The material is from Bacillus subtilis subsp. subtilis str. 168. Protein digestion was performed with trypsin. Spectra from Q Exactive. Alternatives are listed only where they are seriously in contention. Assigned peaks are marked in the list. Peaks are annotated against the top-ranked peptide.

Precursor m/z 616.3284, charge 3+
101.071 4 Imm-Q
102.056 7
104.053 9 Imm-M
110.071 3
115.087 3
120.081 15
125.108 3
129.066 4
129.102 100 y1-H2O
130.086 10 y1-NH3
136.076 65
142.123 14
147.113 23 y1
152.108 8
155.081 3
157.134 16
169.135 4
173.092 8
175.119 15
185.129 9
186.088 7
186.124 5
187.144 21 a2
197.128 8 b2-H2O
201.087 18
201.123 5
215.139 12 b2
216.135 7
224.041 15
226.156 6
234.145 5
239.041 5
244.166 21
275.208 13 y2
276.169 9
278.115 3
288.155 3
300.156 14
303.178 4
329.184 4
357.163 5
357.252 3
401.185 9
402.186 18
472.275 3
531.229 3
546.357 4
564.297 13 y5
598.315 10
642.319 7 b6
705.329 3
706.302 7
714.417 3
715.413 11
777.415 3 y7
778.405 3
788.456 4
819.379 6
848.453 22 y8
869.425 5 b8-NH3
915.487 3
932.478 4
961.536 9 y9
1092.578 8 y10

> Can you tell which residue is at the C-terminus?
K, that is, lysine.

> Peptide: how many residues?
It has 17 residues.

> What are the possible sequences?
LTANQNLMIANVSSDKK
Posterior probability: 99%
Other possibilities: none

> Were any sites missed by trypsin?
The enzyme failed to cut after K16, giving a count of 1.

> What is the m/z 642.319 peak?
You are looking at b6 at m/z 642.319, which corresponds to the first 6 residues (LTANQN), charge 1+.

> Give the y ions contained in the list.
y1, y2, y5, y7, y8, y9 and y10.

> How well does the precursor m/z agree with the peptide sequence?
Theoretical m/z = 616.3279, thus error = +0.8 ppm.